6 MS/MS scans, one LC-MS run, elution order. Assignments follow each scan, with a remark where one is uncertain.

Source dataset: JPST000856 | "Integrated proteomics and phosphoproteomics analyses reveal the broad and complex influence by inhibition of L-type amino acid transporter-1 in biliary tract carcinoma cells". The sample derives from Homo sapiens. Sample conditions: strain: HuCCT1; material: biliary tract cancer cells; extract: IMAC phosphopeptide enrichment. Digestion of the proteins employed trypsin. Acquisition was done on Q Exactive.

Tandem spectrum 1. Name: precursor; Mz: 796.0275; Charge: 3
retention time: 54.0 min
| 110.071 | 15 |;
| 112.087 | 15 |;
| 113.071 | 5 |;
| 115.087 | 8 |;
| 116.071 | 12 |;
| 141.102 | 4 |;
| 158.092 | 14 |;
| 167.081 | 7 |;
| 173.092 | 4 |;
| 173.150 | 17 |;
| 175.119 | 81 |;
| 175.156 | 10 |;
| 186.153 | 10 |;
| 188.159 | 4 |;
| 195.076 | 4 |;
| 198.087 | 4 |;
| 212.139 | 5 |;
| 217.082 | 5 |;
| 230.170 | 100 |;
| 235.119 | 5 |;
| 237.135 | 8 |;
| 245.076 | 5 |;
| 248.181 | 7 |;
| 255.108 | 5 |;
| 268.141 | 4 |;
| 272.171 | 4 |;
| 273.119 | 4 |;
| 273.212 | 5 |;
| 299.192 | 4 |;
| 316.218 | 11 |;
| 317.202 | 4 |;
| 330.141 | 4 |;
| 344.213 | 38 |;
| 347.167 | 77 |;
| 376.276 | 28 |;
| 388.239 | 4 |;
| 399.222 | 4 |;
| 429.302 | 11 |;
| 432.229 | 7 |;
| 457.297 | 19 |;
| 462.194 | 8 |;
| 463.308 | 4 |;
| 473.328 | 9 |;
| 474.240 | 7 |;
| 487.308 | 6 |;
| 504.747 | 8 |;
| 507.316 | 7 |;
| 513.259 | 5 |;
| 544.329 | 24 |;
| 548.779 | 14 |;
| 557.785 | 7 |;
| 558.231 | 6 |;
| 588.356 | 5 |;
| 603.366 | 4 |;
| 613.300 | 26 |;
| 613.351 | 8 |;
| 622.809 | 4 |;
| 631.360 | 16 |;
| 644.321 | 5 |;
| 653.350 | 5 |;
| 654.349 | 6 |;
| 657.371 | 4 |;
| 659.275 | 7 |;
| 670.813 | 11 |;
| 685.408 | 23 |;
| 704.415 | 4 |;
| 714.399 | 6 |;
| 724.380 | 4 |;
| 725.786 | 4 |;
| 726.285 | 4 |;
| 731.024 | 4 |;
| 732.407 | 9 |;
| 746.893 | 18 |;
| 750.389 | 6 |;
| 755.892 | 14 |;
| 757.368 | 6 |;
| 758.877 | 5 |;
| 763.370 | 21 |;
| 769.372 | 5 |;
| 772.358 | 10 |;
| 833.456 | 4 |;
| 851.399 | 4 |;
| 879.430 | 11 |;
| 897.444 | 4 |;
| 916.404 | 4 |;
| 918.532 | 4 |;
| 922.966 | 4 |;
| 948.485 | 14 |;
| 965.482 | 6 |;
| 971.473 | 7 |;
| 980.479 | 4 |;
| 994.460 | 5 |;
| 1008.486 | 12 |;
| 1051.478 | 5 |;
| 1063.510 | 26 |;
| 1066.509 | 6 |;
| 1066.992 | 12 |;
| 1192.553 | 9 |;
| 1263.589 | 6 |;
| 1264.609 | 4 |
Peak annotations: 175.119 = y(1) | 347.167 = y(3) | 462.194 = y(4) | 344.213 = b(1) | 457.297 = b(2) | 544.329 = b(3) | 631.360 = b(4) | 732.407 = b(5) | 833.456 = b(6) | 948.485 = b(7) | 1063.510 = b(8) | 1192.553 = b(9) | 1263.589 = b(10) | 758.877 = b(12)++ | 158.092 = y(1)-NH3 | 273.119 = y(2)-NH3 | 330.141 = y(3)-NH3 | 659.275 = y(6)-H3PO4 | 772.358 = y(7)-H3PO4 | 513.259 = y(9)-H3PO4++ | 548.779 = y(10)-H3PO4++ | 613.300 = y(11)-H3PO4++ | 670.813 = y(12)-H3PO4++ | 916.404 = y(17)-H3PO4++ | 613.351 = b(4)-H2O | 714.399 = b(5)-H2O | 971.473 = b(16)-H3PO4++ | 316.218 = a(1) | 429.302 = a(2) | 603.366 = a(4) | 704.415 = a(5) | 763.370 = p-H3PO4+++ | 217.082 = TD internal | 245.076 = DE internal | 112.087 = R-NH3 immonium | 230.170 = whole tag
Putative peptide: [TMT6plex]-NLSSTTDDEAPRLS[Phospho]QN[Deamidated]GDR [high, 90%]
Bonds covered: 14 of 18

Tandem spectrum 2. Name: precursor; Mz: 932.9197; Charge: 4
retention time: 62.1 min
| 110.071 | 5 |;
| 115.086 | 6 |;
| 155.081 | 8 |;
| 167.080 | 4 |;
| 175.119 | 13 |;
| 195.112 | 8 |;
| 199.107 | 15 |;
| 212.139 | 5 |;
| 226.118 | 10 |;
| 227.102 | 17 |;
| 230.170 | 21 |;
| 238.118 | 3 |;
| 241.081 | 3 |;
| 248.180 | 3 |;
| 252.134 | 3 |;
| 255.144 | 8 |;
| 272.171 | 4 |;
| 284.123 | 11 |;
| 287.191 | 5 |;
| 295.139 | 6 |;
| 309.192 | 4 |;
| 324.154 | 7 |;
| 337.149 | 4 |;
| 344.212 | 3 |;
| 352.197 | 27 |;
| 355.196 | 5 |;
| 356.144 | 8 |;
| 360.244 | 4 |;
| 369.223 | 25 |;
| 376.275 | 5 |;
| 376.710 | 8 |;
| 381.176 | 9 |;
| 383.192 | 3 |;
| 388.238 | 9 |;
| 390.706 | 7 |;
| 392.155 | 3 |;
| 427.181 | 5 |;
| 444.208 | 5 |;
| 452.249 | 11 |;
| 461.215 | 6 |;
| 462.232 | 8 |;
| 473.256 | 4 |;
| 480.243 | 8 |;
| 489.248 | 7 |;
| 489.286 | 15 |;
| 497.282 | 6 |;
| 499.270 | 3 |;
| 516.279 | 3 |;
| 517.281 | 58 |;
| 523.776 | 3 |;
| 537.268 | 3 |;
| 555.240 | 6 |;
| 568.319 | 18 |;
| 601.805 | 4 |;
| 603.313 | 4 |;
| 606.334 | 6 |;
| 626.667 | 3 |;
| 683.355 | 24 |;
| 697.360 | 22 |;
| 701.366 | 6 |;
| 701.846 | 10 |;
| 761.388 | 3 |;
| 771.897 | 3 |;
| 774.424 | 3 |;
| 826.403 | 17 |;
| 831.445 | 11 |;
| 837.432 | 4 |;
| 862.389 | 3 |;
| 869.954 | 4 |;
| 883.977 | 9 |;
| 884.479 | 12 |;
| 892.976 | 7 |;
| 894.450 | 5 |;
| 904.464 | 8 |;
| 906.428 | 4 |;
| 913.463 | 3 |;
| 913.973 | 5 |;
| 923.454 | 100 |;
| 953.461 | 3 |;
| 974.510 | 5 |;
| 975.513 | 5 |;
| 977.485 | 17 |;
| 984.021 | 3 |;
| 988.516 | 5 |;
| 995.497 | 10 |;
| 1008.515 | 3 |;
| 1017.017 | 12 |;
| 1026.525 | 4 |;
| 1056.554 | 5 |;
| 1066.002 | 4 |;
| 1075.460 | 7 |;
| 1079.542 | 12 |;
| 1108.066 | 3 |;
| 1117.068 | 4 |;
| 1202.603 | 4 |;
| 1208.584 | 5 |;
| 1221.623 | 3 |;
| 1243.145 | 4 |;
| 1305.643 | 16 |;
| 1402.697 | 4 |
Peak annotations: 175.119 = y(1) | 272.171 = y(2) | 369.223 = y(3) | 497.282 = y(4) | 568.319 = y(5) | 697.360 = y(6) | 826.403 = y(7) | 923.454 = y(8) | 462.232 = y(8)++ | 1079.542 = y(10) | 1208.584 = y(11) | 1305.643 = y(12) | 1402.697 = y(13) | 701.846 = y(13)++ | 287.191 = b(1) | 388.238 = b(2) | 517.281 = b(3) | 255.144 = y(2)-NH3 | 352.197 = y(3)-NH3 | 906.428 = y(8)-NH3 | 1117.068 = y(22)-H3PO4++ | 499.270 = b(3)-H2O | 683.355 = b(5)-H3PO4 | 837.432 = b(7)-H3PO4 | 894.450 = b(8)-H3PO4 | 1075.460 = b(9)-H3PO4 | 360.244 = a(2) | 489.286 = a(3) | 155.081 = PG internal | 195.112 = PP internal | 199.107 = EP-CO internal | 226.118 = PQ internal | 227.102 = EP internal | 252.134 = GPP internal | 284.123 = PEG internal | 324.154 = PPE internal | 356.144 = PEE internal | 381.176 = GPPE internal | 383.192 = PEGV internal | 427.181 = PEEA internal | 480.243 = PPEGV internal | 555.240 = PEEAQ internal | 230.170 = whole tag
Putative peptide: [TMT6plex]-GTEPS[Phospho]PGGT[Phospho]PQPSRPVS[Phospho]PAGPPEGVPEEAQPPR [moderate, 65%]; or [TMT6plex]-GTEPS[Phospho]PGGTPQPS[Phospho]RPVS[Phospho]PAGPPEGVPEEAQPPR [very low, 15%]; or [TMT6plex]-GTEPS[Phospho]PGGT[Phospho]PQPS[Phospho]RPVSPAGPPEGVPEEAQPPR [very low, 15%]

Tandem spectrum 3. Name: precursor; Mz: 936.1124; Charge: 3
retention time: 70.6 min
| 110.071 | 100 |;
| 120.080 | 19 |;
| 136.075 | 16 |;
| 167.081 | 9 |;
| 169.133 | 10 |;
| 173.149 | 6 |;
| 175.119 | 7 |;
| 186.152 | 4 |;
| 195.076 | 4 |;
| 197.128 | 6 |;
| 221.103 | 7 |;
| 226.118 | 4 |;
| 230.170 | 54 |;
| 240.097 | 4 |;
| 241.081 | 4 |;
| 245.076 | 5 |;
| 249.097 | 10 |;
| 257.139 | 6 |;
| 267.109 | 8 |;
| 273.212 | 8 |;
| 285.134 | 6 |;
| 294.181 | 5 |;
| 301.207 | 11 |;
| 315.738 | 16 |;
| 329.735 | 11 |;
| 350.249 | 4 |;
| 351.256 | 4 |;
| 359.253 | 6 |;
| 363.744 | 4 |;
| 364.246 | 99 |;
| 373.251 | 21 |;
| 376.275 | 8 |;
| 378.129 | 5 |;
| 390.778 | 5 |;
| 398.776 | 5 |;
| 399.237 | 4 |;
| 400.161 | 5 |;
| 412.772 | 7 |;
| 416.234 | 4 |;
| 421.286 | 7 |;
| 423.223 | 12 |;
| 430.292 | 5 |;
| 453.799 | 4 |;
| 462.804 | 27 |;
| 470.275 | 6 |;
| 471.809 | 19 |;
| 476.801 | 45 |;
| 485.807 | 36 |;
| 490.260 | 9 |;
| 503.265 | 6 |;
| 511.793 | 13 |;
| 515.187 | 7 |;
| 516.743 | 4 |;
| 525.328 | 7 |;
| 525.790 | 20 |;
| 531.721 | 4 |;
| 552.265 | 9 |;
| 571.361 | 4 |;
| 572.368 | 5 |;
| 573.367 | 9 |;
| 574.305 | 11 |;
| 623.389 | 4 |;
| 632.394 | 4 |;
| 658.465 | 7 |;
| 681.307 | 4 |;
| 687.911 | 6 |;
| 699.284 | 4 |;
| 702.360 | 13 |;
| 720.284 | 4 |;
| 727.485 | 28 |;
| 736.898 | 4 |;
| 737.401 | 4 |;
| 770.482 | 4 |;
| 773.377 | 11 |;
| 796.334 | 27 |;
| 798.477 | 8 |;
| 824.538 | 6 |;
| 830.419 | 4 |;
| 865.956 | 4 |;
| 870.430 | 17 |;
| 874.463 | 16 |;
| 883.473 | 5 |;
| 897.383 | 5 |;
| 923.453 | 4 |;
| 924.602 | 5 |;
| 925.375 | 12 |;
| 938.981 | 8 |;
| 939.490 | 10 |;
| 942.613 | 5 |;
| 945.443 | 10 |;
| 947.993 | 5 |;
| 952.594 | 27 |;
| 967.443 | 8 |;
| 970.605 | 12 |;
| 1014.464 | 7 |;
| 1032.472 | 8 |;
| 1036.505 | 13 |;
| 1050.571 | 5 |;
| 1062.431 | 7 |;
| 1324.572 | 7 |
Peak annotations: 301.207 = b(1) | 658.465 = b(2) | 329.735 = b(2)++ | 1050.571 = b(5) | 525.790 = b(5)++ | 736.898 = b(9)++ | 923.453 = b(12)++ | 727.485 = b(3)-H3PO4 | 364.246 = b(3)-H3PO4++ | 824.538 = b(4)-H3PO4 | 412.772 = b(4)-H3PO4++ | 952.594 = b(5)-H3PO4 | 476.801 = b(5)-H3PO4++ | 525.328 = b(6)-H3PO4++ | 623.389 = b(8)-H3PO4++ | 687.911 = b(9)-H3PO4++ | 874.463 = b(12)-H3PO4++ | 938.981 = b(13)-H3PO4++ | 273.212 = a(1) | 294.181 = PPV internal | 378.129 = FDD internal | 400.161 = HFD internal | 423.223 = PPVE internal | 515.187 = HFDD internal | 552.265 = PPVEE internal | 681.307 = PPVEEE internal | 699.284 = PVEEED internal | 110.071 = H immonium | 120.080 = F immonium | 230.170 = whole tag | 737.401 = b(9)++ isotope | 939.490 = b(13)-H3PO4++ isotope
Putative peptide: [TMT6plex]-AK[TMT6plex]S[Phospho]PQPPVEEEDEHFDDTVV [low, 45%]

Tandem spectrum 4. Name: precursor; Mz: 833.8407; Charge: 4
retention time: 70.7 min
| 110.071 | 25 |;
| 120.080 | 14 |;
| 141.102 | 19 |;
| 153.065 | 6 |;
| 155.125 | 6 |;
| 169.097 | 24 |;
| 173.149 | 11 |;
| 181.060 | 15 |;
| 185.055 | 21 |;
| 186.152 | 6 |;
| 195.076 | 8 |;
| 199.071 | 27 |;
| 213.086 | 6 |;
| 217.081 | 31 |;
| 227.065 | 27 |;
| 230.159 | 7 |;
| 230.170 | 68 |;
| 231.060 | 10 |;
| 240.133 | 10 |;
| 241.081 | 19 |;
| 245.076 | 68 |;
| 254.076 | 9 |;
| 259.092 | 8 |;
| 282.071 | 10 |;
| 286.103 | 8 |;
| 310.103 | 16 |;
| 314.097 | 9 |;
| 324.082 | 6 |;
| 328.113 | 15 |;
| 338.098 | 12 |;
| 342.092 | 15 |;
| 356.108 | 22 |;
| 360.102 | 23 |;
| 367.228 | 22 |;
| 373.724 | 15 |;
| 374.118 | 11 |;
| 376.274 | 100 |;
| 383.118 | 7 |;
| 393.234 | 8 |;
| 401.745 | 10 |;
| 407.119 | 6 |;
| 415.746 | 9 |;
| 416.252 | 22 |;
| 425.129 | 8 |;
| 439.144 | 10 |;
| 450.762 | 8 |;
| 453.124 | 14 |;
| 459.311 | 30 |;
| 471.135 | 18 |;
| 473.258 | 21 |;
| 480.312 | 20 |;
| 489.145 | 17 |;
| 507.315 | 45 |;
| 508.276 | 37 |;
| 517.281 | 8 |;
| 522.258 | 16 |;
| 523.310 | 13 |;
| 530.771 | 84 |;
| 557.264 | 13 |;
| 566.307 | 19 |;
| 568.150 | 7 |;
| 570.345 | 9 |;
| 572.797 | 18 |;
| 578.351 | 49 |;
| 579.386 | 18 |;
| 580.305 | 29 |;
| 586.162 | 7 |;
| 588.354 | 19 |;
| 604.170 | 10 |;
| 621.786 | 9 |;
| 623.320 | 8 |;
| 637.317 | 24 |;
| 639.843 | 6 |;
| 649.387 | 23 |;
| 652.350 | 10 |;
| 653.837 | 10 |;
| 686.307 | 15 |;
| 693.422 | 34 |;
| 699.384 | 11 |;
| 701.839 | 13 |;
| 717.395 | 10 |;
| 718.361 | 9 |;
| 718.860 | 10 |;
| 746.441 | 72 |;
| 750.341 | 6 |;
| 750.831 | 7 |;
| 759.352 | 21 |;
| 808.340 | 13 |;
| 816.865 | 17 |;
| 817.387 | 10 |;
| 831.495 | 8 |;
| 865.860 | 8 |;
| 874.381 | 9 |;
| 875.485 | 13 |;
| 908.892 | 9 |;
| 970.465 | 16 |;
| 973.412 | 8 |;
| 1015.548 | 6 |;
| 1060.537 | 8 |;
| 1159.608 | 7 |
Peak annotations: 376.274 = y(1) | 523.310 = y(2) | 652.350 = y(3) | 367.228 = b(1) | 480.312 = b(2) | 579.386 = b(3) | 693.422 = b(4) | 415.746 = b(5)++ | 473.258 = b(6)++ | 1060.537 = b(7) | 530.771 = b(7)++ | 1159.608 = b(8) | 580.305 = b(8)++ | 653.837 = b(9)++ | 718.361 = b(10)++ | 522.258 = b(11)+++ | 459.311 = y(2)-CH4SO | 588.354 = y(3)-CH4SO | 717.395 = y(4)-CH4SO | 817.387 = b(12)-H3PO4++ | 356.108 = DEE-H2O internal | 374.118 = DEE internal | 110.071 = H immonium | 120.080 = F immonium | 230.170 = whole tag | 718.860 = b(10)++ isotope
Putative peptide: [TMT6plex]-HIVNHDDVFEES[Phospho]EELS[Phospho]S[Phospho]DEEM[Oxidation]K[TMT6plex] [high, 95%]
Bonds covered: 14 of 21
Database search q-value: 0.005

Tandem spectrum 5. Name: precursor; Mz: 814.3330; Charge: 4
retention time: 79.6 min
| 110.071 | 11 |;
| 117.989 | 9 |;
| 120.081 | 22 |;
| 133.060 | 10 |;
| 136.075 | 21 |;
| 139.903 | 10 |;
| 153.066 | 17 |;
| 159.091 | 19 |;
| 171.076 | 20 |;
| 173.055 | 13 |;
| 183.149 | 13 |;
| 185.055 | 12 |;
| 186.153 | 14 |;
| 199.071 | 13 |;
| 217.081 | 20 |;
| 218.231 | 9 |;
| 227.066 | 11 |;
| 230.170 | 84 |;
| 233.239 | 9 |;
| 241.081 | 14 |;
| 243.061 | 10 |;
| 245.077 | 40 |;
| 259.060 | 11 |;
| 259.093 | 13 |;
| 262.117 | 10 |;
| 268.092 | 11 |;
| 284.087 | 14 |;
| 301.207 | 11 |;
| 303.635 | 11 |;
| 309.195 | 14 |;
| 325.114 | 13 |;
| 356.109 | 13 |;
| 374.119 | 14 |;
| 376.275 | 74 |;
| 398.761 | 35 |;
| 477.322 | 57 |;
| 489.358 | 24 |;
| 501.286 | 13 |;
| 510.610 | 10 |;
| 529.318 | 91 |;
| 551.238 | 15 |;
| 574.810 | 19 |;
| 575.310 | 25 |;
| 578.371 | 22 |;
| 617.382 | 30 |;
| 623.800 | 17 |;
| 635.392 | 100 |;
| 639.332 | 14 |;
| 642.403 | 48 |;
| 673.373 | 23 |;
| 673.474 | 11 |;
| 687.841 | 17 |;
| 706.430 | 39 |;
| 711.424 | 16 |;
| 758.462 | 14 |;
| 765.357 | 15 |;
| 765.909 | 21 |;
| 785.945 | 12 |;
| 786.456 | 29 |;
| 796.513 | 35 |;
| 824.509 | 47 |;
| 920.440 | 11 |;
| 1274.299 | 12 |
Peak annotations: 376.275 = y(1) | 477.322 = y(2) | 578.371 = y(3) | 635.392 = y(4) | 706.430 = y(5) | 301.207 = b(1) | 529.318 = b(3) | 642.403 = b(4) | 617.382 = y(4)-H2O | 309.195 = y(4)-H2O++ | 711.424 = b(5)-H3PO4 | 824.509 = b(6)-H3PO4 | 356.109 = EED-H2O internal | 374.119 = EED internal | 230.170 = whole tag
Putative peptide: [TMT6plex]-ALDIS[Phospho]LS[Phospho]S[Phospho]GEEDEGDEEDSTAGTTK[TMT6plex] [low, 40%]; or [TMT6plex]-ALDIS[Phospho]LSS[Phospho]GEEDEGDEEDS[Phospho]TAGTTK[TMT6plex] [very low, 20%]; or [TMT6plex]-ALDIS[Phospho]LS[Phospho]SGEEDEGDEEDS[Phospho]TAGTTK[TMT6plex] [very low, 15%]

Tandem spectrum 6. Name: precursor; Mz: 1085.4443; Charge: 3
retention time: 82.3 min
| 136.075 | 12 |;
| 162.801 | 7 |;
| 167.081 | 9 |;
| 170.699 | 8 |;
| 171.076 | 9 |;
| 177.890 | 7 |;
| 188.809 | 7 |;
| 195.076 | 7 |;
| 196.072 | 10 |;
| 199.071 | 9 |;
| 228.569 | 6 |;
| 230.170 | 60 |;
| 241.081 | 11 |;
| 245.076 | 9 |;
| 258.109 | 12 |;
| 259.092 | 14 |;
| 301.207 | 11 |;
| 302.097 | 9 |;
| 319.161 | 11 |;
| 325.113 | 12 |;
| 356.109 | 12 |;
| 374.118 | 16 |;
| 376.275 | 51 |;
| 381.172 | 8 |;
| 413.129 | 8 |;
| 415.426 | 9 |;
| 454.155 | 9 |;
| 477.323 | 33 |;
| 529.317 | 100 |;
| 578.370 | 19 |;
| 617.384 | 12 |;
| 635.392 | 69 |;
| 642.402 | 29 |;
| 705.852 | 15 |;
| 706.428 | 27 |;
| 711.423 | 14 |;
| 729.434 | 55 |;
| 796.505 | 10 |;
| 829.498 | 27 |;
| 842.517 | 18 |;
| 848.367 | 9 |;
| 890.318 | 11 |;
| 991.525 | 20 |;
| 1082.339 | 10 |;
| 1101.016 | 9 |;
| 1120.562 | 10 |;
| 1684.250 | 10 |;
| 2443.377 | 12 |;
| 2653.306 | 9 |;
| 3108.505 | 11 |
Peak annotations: 376.275 = y(1) | 477.323 = y(2) | 578.370 = y(3) | 635.392 = y(4) | 706.428 = y(5) | 301.207 = b(1) | 529.317 = b(3) | 642.402 = b(4) | 729.434 = b(5) | 842.517 = b(6) | 617.384 = y(4)-H2O | 1120.562 = y(9)-H3PO4 | 711.423 = b(5)-H2O | 241.081 = EE-H2O internal | 245.076 = ED internal | 259.092 = EE internal | 302.097 = DEG internal | 356.109 = EED-H2O internal | 374.118 = EED internal | 230.170 = whole tag
Putative peptide: [TMT6plex]-ALDISLS[Phospho]S[Phospho]GEEDEGDEEDS[Phospho]TAGTTK[TMT6plex] [moderate, 65%]; or [TMT6plex]-ALDISLS[Phospho]S[Phospho]GEEDEGDEEDST[Phospho]AGTTK[TMT6plex] [very low, 20%]